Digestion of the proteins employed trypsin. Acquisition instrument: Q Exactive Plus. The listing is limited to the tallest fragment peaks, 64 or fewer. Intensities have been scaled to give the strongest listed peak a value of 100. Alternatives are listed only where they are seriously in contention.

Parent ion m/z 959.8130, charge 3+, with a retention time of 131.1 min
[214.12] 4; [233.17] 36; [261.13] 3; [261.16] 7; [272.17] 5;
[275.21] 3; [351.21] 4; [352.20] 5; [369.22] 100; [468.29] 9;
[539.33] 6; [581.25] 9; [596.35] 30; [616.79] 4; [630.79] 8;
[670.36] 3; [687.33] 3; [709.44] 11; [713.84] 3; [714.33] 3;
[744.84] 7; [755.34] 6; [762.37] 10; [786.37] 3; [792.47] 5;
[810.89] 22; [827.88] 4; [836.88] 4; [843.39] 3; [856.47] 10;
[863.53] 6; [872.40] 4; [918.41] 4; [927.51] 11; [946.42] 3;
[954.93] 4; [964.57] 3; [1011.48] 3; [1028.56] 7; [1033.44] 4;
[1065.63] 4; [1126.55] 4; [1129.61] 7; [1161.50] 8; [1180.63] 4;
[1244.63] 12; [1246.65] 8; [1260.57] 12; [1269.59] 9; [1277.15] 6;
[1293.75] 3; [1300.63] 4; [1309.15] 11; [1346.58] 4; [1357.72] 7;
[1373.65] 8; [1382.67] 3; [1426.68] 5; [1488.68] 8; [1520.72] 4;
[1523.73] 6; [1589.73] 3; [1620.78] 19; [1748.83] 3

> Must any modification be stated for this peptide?
Yep: oxidation on M19.

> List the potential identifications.
* FIPSNTFAHYDQVLDTTAM[+15.9949]LGAVPPR (0.99)

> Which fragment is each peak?
a2	233.17
internal M[+15.9949]L	261.13
b2	261.16
y2	272.17
y3-H2O	351.21
y3-NH3	352.20
y3	369.22
y4	468.29
y5	539.33
y6	596.35
y13-H2O++	670.36
y7	709.44
y8-CH4SO	792.47
y8	856.47
y9	927.51
b18++	1011.48
y10	1028.56
y11	1129.61
y12-CH4SO	1180.63
y12	1244.63
y24-CH4SO++	1277.15
y24-NH3++	1300.63
y24++	1309.15
y13	1357.72
b13	1520.72
b15	1748.83